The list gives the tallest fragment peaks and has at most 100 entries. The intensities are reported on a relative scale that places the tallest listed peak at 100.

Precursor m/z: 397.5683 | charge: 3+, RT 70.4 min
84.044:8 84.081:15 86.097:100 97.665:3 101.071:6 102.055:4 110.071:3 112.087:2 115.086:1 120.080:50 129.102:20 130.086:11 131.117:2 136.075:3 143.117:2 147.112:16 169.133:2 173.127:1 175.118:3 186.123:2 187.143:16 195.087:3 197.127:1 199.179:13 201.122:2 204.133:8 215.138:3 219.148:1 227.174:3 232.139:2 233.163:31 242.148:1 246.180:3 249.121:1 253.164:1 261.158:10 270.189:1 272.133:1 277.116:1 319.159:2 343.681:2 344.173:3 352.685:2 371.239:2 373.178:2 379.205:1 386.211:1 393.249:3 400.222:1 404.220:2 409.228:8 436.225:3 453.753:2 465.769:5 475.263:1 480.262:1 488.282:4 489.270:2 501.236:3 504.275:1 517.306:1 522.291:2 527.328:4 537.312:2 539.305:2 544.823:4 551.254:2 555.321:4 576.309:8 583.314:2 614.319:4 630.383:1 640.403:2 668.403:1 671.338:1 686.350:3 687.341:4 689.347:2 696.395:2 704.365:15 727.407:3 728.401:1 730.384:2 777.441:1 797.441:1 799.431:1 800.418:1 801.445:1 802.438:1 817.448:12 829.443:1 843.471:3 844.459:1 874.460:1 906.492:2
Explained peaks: 147.112 y1, 204.133 y2, 319.159 y3, 475.263 y4, 576.309 y5, 704.365 y6, 352.685 y6++, 817.448 y7, 409.228 y7++, 465.769 y8++, 539.305 y9++, 261.158 b2, 129.102 y1-H2O, 130.086 y1-NH3, 186.123 y2-H2O, 686.350 y6-H2O, 687.341 y6-NH3, 343.681 y6-H2O++, 344.173 y6-NH3++, 799.431 y7-H2O, 800.418 y7-NH3, 400.222 y7-H2O++, 233.163 a2, 199.179 internal LL-CO, 227.174 internal LL, 242.148 internal LQ, 272.133 internal RN[Deamidated], 373.178 internal TRN[Deamidated], 386.211 internal QTR, 501.236 internal QTRN[Deamidated], 84.044 Q-NH3 immonium, 84.081 K-NH3 immonium, 86.097 L/I immonium, 101.071 Q immonium, 112.087 R-NH3 immonium, 120.080 F immonium
Peptide candidates:
- LFLLQTRN[Deamidated]GK 99%
Molecular formula: C54H91N15O15 | Theoretical neutral mass: 1189.6819 Da | Error: +1.0 ppm | Backbone bonds with an ion: 9 of 9 | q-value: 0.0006 | Order not fixed by the main ion series: none

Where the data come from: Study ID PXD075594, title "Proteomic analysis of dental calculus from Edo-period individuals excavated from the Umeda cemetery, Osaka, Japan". Sample details: organism: Homo sapiens; material: dental calculus (archaeological). Digestion of the proteins employed trypsin. The measurements used Q Exactive Plus as the mass spectrometer and HCD for fragmentation.